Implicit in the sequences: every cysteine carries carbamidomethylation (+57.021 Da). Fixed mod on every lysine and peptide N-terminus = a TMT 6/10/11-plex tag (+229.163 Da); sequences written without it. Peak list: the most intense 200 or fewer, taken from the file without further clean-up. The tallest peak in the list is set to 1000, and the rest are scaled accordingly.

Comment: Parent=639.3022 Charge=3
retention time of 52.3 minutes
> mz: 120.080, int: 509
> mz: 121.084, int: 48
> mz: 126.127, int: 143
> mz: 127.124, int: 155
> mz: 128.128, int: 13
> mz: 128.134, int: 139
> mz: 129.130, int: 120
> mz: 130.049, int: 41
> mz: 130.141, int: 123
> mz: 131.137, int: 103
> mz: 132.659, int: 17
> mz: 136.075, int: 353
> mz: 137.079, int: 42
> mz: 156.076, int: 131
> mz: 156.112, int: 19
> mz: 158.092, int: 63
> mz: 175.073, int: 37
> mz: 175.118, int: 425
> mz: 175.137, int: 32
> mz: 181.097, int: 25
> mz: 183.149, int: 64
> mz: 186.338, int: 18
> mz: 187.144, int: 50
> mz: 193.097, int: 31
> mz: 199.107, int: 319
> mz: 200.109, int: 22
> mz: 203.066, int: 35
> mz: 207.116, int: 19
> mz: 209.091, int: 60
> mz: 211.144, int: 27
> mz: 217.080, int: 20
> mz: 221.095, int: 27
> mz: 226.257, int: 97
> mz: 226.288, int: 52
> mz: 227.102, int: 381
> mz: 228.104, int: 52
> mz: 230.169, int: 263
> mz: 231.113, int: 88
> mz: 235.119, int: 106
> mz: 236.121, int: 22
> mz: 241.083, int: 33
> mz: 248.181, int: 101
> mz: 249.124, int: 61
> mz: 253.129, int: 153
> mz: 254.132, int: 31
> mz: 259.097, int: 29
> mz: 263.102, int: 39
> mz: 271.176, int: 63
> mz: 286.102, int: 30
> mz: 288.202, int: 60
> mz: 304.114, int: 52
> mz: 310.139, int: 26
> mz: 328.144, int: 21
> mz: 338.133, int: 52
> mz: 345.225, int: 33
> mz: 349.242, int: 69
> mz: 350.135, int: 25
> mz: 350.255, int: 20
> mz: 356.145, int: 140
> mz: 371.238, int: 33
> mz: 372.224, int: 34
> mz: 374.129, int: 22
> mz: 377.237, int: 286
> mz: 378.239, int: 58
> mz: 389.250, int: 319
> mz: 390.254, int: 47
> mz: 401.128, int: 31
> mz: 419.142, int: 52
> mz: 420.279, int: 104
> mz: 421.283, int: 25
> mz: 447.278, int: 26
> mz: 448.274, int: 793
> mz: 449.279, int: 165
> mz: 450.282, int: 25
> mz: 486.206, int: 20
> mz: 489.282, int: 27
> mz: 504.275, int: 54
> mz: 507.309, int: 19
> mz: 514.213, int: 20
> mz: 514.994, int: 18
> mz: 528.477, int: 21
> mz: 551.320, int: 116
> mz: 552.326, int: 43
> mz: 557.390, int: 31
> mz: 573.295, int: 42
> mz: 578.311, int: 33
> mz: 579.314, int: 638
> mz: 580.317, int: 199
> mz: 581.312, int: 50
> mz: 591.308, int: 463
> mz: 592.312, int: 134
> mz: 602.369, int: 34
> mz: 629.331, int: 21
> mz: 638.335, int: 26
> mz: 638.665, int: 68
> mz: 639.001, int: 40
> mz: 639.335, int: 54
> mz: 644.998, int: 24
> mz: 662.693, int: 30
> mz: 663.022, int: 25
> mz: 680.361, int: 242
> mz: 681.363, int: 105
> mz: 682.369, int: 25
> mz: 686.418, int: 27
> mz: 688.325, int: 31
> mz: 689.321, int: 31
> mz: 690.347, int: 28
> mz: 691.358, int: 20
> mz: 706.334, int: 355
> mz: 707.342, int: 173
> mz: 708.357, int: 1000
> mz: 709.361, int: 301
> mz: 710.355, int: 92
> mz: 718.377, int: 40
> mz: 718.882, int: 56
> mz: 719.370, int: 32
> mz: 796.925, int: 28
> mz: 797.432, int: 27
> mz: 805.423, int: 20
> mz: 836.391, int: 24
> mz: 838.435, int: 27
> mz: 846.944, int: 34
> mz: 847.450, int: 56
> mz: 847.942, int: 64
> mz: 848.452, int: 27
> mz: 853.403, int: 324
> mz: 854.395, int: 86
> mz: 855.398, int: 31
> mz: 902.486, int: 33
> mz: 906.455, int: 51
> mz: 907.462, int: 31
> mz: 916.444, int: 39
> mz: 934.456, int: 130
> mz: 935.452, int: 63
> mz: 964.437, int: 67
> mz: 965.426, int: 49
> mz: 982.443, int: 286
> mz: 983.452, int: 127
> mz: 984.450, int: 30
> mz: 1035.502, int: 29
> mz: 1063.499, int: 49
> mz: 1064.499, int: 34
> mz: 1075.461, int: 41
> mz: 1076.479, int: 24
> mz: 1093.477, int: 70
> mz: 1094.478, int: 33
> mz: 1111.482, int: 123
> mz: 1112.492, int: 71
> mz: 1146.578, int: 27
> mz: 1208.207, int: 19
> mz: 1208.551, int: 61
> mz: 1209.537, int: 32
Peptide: FAMEPEEFDSDTLR (99%)
Modified residues: only the fixed ones | Error: -1.3 ppm | Intensity explained: 77% | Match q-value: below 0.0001 | Source protein: Protein disulfide-isomerase A4 (PDIA4, P13667) | Location: 486-499 | Residues the ladder does not order: none
Fragment assignments: 175.118 is y1, 288.202 is y2, 389.250 is y3, 504.275 is y4, 591.308 is y5, 706.334 is y6, 853.403 is y7, 982.443 is y8, 1111.482 is y9, 377.237 is b1, 448.274 is b2, 579.314 is b3, 708.357 is b4, 934.456 is b6, 1063.499 is b7, 158.092 is y1-NH3, 271.176 is y2-NH3, 371.238 is y3-H2O, 372.224 is y3-NH3, 573.295 is y5-H2O, 688.325 is y6-H2O, 964.437 is y8-H2O, 965.426 is y8-NH3, 1093.477 is y9-H2O, 690.347 is b4-H2O, 916.444 is b6-H2O, 349.242 is a1, 420.279 is a2, 551.320 is a3, 680.361 is a4, 906.455 is a6, 1035.502 is a7, 175.073 is int. DS-CO, 199.107 is int. EP-CO, 203.066 is int. DS, 209.091 is int. EP-H2O, 217.080 is int. DT, 227.102 is int. EP, 263.102 is int. FD, 286.102 is int. SDT-H2O, 304.114 is int. SDT, 338.133 is int. EPE-H2O, 350.135 is int. FDS, 356.145 is int. EPE, 419.142 is int. DSDT, 120.080 is immonium F, 230.169 is intact tag, 126.127 is reporter ion, 127.124 is reporter ion, 128.128 is reporter ion, 128.134 is reporter ion, 129.130 is reporter ion, 130.141 is reporter ion, 131.137 is reporter ion, 121.084 is immonium F M+1, 200.109 is int. EP-CO M+1, 228.104 is int. EP M+1, 378.239 is b1 M+1, 390.254 is y3 M+1, 421.283 is a2 M+1, 449.279 is b2 M+1, 450.282 is b2 M+2, 552.326 is a3 M+1, 580.317 is b3 M+1, 592.312 is y5 M+1, 681.363 is a4 M+1, 682.369 is a4 M+2, 707.342 is y6 M+1, 709.361 is b4 M+1, 907.462 is a6 M+1, 935.452 is b6 M+1, 983.452 is y8 M+1, 984.450 is y8 M+2, 1064.499 is b7 M+1, 1094.478 is y9-H2O M+1, 1112.492 is y9 M+1

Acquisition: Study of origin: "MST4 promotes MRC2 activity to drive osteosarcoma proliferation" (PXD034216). Taxon: Homo sapiens. Sample details: strain: SaOS-2; material: osteosarcoma cells; tmt mix: MST4 overexpression and empty vector control, three replicates each. Enzyme: trypsin. The peptide ions were fragmented by HCD; the mass spectrometer was Orbitrap Fusion.